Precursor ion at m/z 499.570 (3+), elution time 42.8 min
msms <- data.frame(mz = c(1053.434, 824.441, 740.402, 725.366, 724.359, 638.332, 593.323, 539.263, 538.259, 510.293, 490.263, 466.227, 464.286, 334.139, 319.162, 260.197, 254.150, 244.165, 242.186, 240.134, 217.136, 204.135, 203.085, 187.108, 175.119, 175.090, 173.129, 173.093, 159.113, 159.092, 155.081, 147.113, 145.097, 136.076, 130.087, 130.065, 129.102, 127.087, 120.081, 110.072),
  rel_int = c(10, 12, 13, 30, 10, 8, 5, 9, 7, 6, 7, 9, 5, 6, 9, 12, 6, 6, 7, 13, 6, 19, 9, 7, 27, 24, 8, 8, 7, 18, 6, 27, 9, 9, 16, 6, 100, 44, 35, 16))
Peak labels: y1 at 147.113; y2 at 204.135; y3 at 319.162; y4 at 466.227; y9 at 1053.434; b2 at 203.085; y1-H2O at 129.102; y1-NH3 at 130.087; y2-NH3 at 187.108; a2 at 175.090; Imm-F at 120.081
Ranking:
  AMIKEVDEDFDGK (confidence 99%)
Modifications: none | Explained intensity: 45% | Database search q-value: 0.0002 | Order not shown by the fragments: A1-M2, I3-K4, E5-D9

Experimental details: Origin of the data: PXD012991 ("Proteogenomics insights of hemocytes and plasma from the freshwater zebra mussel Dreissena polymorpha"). Taxon: Dreissena polymorpha. Protease: trypsin. Acquired on Q Exactive.